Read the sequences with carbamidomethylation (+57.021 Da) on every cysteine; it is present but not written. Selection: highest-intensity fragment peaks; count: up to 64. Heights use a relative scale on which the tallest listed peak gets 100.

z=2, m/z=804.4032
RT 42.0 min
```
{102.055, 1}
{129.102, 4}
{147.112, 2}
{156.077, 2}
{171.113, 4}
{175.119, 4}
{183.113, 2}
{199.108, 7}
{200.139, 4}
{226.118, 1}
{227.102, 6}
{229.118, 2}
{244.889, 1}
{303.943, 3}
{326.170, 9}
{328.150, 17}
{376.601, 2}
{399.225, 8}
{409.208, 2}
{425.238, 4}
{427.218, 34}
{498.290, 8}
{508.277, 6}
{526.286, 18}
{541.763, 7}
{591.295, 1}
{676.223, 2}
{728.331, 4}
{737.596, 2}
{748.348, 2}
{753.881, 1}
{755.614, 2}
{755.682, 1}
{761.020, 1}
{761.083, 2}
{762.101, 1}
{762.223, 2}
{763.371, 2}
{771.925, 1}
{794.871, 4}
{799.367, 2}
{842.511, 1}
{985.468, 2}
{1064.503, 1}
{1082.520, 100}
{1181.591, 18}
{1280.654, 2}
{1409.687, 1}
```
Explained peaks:
* 1082.520 = y10
* 427.218 = b4
* 526.286 = b5
* 1181.591 = y11
* 328.150 = b3
* 326.170 = internal-PEV
* 399.225 = a4
* 498.290 = a5
* 199.108 = b2
* 541.763 = y10(2+)
* 508.277 = b5-H2O
* 227.102 = internal-PE
* 171.113 = a2
* 175.119 = y1
* 728.331 = y6
* 425.238 = internal-PEVV
* 1280.654 = y12
* 799.367 = y7
* 985.468 = y9
* 409.208 = b4-H2O
* 229.118 = internal-EV
* 1064.503 = y10-H2O
* 753.881 = y14(2+)
* 102.055 = imm E
* 1409.687 = y13
* 591.295 = y11(2+)
Assignment: TPEVVPSVAAEESHR
Certainty: confident
Could also be: none
PTMs: none | Theoretical neutral mass: 1606.7951 Da | Bonds covered: 9 of 14 | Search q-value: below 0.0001 | Neutral mass: 1606.792 Da

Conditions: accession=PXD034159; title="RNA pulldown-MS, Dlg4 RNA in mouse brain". Sample source (organism): Mus musculus. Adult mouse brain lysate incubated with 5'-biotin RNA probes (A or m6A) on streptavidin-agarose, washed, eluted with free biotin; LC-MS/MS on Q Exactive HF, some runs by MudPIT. Conditions of this sample: material: brain lysate; extract: RNA pulldown eluate (biotin elution). Proteins were subjected to digestion with trypsin. The mass spectrometer was Q Exactive HF.